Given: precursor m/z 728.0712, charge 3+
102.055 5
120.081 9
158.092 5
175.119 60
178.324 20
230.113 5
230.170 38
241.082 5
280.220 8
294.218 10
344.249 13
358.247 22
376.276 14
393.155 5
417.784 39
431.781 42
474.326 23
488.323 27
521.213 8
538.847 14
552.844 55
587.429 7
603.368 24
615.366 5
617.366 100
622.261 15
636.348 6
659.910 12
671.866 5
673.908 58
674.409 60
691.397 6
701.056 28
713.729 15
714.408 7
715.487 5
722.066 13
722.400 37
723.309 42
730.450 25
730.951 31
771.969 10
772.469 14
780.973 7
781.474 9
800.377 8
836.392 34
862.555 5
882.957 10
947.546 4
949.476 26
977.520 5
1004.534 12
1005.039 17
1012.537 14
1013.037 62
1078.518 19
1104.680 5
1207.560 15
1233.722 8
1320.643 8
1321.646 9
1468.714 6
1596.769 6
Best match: [TMT6plex]-K[TMT6plex]QFLEELLTTQCDR (confidence 0.99)
Elemental formula: C90[13C]8H162N22[15N]2O29S
Calculated monoisotopic mass: 2181.1869 Da
Measured neutral mass: 2181.192 Da
Stretches of unproven order: C12-D13
Labelled peaks: y1 = 175.12; y3 = 393.16; y4 = 521.21; y5 = 622.26; y6 = 723.31; y7 = 836.39; y8 = 949.48; y9 = 1078.52; y10 = 1207.56; y11 = 1320.64; b1 = 587.43; b1++ = 294.22; b2 = 715.49; b2++ = 358.25; b3 = 862.56; b3++ = 431.78; b4++ = 488.32; b5 = 1104.68; b5++ = 552.84; b6 = 1233.72; b6++ = 617.37; b7++ = 673.91; b8++ = 730.45; b9++ = 780.97; y1-NH3 = 158.09; b9-H2O++ = 771.97; precursor-H2O+++ = 722.07; precursor-NH3+++ = 722.40; int TQ = 230.11; imm E = 102.06; imm F = 120.08; tag ion = 230.17; b7++ 13C = 674.41; b8++ 13C = 730.95; b9-H2O++ 13C = 772.47; b9++ 13C = 781.47; y11 13C = 1321.65

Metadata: Taxonomy: Mus musculus. Experimental condition: strain: C57BL/6J; material: quadriceps muscle; extract: TiO2 phosphopeptide enrichment (acetyl-lysine flow-through); sex: male; mixed groups: young, aged, aged + Corylin, pooled reference. The proteins had been digested by trypsin. MS used: Orbitrap Fusion Lumos.